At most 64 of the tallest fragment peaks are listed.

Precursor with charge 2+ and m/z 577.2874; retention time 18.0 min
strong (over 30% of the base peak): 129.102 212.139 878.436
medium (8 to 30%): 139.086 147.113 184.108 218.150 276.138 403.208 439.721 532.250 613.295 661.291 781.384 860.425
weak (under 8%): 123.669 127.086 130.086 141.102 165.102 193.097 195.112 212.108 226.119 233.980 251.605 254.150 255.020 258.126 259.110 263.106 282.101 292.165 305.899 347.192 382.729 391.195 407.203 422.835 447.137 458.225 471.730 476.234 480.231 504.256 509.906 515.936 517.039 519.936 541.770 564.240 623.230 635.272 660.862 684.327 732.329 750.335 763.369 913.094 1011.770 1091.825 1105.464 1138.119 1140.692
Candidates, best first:
* M(ox)KPPAHEEAK [almost certain, 99%]
Modified residues: oxidation on M1 | Mass error: +0.4 ppm | Source protein: Vigilin (HDLBP, Q00341) | Position in protein: 1211-1220 | Organism: Homo sapiens | Measured neutral mass: 1152.560 Da | Order not shown by the fragments: M1-K2
Marked peaks: y1 = 147.11, y2 = 218.15, y3 = 347.19, y4 = 476.23, y5 = 613.30, y6 = 684.33, y7 = 781.38, y7++ = 391.20, y8 = 878.44, y8++ = 439.72, b2 = 276.14, y1-H2O = 129.10, y1-NH3 = 130.09, y4-H2O = 458.23, y7-H2O = 763.37, y8-H2O = 860.43, b2-CH4SO = 212.14, b2-H2O = 258.13, b2-NH3 = 259.11, PP internal = 195.11, PPAH internal = 403.21, PPAHE internal = 532.25, PAHEE internal = 564.24, PPAHEE internal = 661.29

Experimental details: This sample is of Homo sapiens origin. Method used for fragmentation: HCD.